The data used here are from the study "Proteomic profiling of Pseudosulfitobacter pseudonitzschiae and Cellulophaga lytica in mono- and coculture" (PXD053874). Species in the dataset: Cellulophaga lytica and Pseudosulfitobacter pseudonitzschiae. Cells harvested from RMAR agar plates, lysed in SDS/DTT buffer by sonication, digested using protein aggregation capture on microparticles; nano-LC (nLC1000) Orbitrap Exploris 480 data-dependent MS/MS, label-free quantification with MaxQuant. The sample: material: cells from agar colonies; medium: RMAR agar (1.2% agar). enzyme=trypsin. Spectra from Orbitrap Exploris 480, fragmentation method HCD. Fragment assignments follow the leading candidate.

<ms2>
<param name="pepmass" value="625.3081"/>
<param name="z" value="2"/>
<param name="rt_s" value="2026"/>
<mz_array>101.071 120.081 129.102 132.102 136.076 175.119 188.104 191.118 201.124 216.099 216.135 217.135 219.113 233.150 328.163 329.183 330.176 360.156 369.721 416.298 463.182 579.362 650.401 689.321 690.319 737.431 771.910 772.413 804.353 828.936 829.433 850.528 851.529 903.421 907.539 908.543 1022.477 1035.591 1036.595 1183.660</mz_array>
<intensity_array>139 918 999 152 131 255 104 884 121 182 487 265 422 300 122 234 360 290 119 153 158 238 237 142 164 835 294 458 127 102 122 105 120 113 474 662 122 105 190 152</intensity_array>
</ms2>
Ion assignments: {"y1 +L": 132.102, "y2 +T": 233.150, "b2 +AF": 219.113, "b4 +ED": 463.182, "b7 +LNN": 804.353, "b8 +V": 903.421, "y3-H2O": 329.183, "a2": 191.118, "int(NNV)": 328.163, "imm. F": 120.081}
Candidate peptides: {"AFEDLNNVNTL": "99%"}
Mods: none
Chemical formula: C54H84N14O20
Precursor mass error: +2.4 ppm
From protein: Fructose-bisphosphate aldolase (Celly_0650, F0RB83)
Another precursor seems to contribute: SKNPFDFQGISAYIKR [z=3] - y1 175.119, b2 216.135, b3 330.176, y3 416.298, y4 579.362, y5 650.401, b6 689.321, y6 737.431, y8 907.539, y9 1035.591